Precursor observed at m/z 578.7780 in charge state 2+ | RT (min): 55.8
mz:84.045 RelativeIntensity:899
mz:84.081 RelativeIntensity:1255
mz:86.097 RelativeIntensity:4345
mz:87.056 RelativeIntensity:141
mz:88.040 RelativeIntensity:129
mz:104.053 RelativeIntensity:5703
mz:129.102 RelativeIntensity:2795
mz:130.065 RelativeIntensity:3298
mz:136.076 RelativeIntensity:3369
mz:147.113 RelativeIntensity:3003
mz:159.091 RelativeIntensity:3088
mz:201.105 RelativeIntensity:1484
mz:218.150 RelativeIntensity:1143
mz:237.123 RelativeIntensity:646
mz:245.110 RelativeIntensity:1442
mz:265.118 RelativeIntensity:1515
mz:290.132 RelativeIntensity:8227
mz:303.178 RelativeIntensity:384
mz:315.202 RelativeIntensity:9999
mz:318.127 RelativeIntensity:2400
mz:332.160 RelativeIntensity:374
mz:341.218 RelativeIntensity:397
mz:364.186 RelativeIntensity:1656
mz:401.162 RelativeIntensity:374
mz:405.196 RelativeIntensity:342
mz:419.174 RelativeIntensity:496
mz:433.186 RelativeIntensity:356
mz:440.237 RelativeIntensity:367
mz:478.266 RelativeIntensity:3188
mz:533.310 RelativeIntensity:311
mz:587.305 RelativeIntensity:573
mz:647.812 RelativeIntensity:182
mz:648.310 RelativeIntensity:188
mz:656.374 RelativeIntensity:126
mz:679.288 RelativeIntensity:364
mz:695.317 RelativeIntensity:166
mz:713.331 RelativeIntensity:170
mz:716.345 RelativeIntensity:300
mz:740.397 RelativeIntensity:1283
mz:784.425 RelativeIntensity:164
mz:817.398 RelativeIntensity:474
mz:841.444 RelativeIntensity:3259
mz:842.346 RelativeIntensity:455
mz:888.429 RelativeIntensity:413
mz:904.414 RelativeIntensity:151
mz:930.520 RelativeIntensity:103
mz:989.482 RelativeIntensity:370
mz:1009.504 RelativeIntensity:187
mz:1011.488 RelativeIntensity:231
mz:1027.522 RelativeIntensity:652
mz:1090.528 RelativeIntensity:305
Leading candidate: unidentified
Neutral mass: 1155.541 Da

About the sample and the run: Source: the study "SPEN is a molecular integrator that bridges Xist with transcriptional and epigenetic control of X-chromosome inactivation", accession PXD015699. Derived from Mus musculus. Conditions of this sample: material: nuclear extract; extract: GFP-trap immunoprecipitate. Digest: trypsin. Which instrument and fragmentation? Q Exactive HF-X and HCD.